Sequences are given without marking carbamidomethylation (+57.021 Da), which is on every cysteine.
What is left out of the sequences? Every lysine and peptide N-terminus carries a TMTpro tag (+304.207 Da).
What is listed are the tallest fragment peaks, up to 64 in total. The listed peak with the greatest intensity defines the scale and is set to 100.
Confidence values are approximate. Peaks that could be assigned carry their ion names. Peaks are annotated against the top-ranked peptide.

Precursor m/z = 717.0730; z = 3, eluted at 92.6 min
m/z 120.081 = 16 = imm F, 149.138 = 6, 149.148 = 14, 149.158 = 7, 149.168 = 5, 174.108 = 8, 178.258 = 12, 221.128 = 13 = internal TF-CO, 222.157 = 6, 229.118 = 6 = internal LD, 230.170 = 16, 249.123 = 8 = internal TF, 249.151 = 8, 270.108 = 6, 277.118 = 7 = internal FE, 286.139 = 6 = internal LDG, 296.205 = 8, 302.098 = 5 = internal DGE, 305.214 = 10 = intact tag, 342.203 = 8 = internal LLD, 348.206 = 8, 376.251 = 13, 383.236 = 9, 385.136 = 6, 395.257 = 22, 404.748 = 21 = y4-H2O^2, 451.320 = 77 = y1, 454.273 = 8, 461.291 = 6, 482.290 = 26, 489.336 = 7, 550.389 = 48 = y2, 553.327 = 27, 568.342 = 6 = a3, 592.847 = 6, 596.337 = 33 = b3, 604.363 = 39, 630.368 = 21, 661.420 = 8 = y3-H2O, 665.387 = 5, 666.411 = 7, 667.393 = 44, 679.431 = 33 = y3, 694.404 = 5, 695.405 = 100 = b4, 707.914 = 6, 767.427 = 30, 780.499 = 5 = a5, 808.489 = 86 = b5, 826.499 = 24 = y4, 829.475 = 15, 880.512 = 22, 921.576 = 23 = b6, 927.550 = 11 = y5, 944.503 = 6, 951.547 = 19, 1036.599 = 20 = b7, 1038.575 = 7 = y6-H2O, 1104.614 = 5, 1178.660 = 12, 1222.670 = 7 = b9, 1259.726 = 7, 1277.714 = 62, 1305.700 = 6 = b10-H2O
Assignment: GSFVLLDGETFEVK (confidence 99%)
Mods: only the fixed ones | Error: +0.4 ppm | Bonds covered: 10 of 13 | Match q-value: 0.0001 | Observed mass: 2148.197 Da | Stretches of unproven order: G1-F3, G8-E9

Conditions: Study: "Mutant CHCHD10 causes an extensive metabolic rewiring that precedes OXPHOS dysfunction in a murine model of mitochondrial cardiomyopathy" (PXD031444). Origin (species): Mus musculus. Sample details: material: heart. Protein cleavage by trypsin. MS instrument: Orbitrap Fusion Lumos | fragmentation: HCD.